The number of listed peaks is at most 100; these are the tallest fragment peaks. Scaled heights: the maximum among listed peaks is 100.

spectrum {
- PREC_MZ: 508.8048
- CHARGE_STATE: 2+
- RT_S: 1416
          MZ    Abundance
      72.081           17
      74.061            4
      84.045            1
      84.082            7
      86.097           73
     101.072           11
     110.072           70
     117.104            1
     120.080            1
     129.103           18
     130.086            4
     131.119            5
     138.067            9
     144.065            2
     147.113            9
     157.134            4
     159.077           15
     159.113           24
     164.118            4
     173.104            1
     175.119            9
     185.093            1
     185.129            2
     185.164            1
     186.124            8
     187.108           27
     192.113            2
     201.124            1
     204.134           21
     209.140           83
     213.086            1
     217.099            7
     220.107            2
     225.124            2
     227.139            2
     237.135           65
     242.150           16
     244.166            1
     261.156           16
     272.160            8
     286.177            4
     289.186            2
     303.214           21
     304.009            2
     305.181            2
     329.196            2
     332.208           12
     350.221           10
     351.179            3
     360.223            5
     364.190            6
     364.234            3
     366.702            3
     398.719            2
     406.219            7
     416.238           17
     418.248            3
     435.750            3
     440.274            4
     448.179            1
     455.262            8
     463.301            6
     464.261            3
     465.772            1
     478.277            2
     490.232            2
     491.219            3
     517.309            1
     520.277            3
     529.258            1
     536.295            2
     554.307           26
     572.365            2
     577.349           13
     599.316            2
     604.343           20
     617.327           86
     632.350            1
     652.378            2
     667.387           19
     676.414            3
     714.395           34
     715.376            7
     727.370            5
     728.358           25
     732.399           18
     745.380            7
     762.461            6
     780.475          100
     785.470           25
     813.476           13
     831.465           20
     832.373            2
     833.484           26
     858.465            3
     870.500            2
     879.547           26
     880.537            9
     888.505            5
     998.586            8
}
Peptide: HVILHGGVGK, confident
Formula: C46H77N15O11
Mass error: +2.3 ppm
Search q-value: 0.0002
Matched peaks:
y1+: 147.113
y2+: 204.134
y4+: 360.223
y6+: 554.307
y7+: 667.387
y8+: 780.475
y9+: 879.547
y9++: 440.274
b2+: 237.135
b3+: 350.221
b4+: 463.301
b6++: 329.196
b7+: 714.395
b8+: 813.476
b9+: 870.500
b9++: 435.750
y1-H2O+: 129.103
y1-NH3+: 130.086
y2-H2O+: 186.124
y2-NH3+: 187.108
y3-NH3+: 286.177
b3-H2O+: 332.208
a2+: 209.140
internal HGGV: 351.179
internal ILH: 364.234
imm(V): 72.081
imm(K-NH3): 84.082
imm(L/I): 86.097
imm(H): 110.072

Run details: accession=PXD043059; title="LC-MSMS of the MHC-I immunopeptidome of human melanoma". The sample was obtained from Homo sapiens. Conditions of this sample: extract: MHC class I immunoprecipitated peptides. The workflow contained no protease digestion step. These spectra were measured on orbitrap.